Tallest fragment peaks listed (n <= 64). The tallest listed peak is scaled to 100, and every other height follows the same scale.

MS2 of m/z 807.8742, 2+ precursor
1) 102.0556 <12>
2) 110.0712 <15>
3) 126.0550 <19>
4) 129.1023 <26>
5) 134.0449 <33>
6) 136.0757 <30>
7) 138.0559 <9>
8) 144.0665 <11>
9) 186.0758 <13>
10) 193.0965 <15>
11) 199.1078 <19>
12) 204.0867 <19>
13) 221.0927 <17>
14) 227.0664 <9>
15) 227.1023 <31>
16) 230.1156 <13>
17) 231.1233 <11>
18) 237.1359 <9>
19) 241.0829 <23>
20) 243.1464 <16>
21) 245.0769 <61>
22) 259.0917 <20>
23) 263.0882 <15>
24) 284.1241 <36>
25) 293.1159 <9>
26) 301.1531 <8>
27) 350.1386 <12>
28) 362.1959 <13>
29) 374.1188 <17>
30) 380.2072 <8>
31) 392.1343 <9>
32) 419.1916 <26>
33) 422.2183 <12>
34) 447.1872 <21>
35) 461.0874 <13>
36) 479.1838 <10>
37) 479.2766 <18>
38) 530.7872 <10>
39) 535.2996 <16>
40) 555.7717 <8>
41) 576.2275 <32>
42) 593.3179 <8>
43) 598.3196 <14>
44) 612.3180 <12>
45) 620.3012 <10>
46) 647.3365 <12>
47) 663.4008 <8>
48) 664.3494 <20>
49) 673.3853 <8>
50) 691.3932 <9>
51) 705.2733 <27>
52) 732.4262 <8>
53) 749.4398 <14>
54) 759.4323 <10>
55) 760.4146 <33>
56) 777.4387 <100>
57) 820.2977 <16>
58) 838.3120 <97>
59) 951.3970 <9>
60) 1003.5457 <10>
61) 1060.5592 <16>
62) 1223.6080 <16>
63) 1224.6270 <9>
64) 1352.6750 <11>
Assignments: 134.0449 is y1 +D, 263.0882 is y2 +E, 392.1343 is y3 +E, 838.3120 is y7, 951.3970 is y8 +L, 243.1464 is b2 +NK, 380.2072 is b3 +H, 479.2766 is b4 +V, 593.3179 is b5 +N, 664.3494 is b6 +A, 777.4387 is b7 +L, 1003.5457 is b9 +PE, 1060.5592 is b10 +G, 530.7872 is b10^2+, 1223.6080 is b11 +Y, 612.3180 is b11^2+, 1352.6750 is b12 +E, 245.0769 is y2-H2O, 374.1188 is y3-H2O, 820.2977 is y7-H2O, 362.1959 is b3-H2O, 647.3365 is b6-NH3, 759.4323 is b7-H2O, 760.4146 is b7-NH3, 193.0965 is int(GY-CO), 199.1078 is int(PE-CO), 221.0927 is int(GY), 227.1023 is int(PE), 237.1359 is int(HV), 241.0829 is int(EE-H2O), 259.0917 is int(EE), 284.1241 is int(PEG), 293.1159 is int(YE), 350.1386 is int(EGY), 422.2183 is int(HVNA), 447.1872 is int(PEGY), 705.2733 is int(PEGYEE), 102.0556 is Imm-E, 110.0712 is Imm-H, 136.0757 is Imm-Y
Top hit: NKHVNALPEGYEED (very strong)
Modified residues: none
Theoretical neutral mass: 1613.7322 Da
Mass error: +1.0 ppm
Share of listed intensity explained: 73%
Neutral mass: 1613.734 Da
Residues whose order the peaks leave open: N1-K2, P8-E9

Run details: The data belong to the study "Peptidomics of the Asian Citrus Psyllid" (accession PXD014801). organism=Diaphorina citri. Prep note: protease digestion skipped. The instrument in this experiment was Orbitrap Fusion Lumos.